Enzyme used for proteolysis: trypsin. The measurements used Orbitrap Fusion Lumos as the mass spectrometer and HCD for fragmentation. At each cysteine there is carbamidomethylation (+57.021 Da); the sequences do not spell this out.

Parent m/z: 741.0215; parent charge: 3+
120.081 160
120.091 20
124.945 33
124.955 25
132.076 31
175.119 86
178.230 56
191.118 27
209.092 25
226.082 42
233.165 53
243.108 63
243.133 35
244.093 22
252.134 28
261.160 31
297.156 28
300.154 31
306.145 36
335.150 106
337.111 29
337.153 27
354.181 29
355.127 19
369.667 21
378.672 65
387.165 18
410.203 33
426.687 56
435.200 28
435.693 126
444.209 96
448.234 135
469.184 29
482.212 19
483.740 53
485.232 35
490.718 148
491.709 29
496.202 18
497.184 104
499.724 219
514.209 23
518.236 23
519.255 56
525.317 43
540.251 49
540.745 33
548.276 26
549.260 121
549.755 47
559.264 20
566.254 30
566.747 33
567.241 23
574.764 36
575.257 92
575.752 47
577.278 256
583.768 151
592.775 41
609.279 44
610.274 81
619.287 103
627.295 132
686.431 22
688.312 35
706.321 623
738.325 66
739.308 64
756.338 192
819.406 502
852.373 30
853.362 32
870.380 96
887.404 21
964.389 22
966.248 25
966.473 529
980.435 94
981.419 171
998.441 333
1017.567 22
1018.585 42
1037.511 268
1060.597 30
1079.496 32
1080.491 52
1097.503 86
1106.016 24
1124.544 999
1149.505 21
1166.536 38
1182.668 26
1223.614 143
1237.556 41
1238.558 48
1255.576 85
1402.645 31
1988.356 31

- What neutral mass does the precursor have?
  Using (m/z − 1.00728) × 3, the mass is 2220.043 Da.

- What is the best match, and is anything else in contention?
    QPAGCLENQVSAFLEEICR	confident

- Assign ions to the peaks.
  y_1 +R (175.119), y_2 +C (335.150), y_3 +I (448.234), y_4 +E (577.278), y_5 +E (706.321), y_6 +L (819.406), y_6 2+ (410.203), y_7 +F (966.473), y_7 2+ (483.740), y_8 +A (1037.511), y_8 2+ (519.255), y_9 +S (1124.544), y_10 +V (1223.614), b_3 +QPA (297.156), b_4 +G (354.181), b_5 +C (514.209), b_6 +L (627.295), b_7 +E (756.338), b_8 +N (870.380), b_9 +Q (998.441), b_10 +V (1097.503), b_12 +SA (1255.576), b_13 +F (1402.645), y_4-H2O (559.264), y_5-H2O (688.312), b_2-NH3 (209.092), b_4-NH3 (337.153), b_5-H2O (496.202), b_5-NH3 (497.184), b_6-H2O (609.279), b_7-H2O (738.325), b_7-NH3 (739.308), b_8-H2O (852.373), b_9-H2O (980.435), b_9-NH3 (981.419), b_10-H2O (1079.496), b_11-H2O (1166.536), b_12-H2O (1237.556), b_12-NH3 (1238.558), int(EN-H2O) (226.082), int(FL-CO) (233.165), int(NQ) (243.108), int(LE) (243.133), int(EN) (244.093), int(FL) (261.160), int(SAF) (306.145), immonium F (120.081)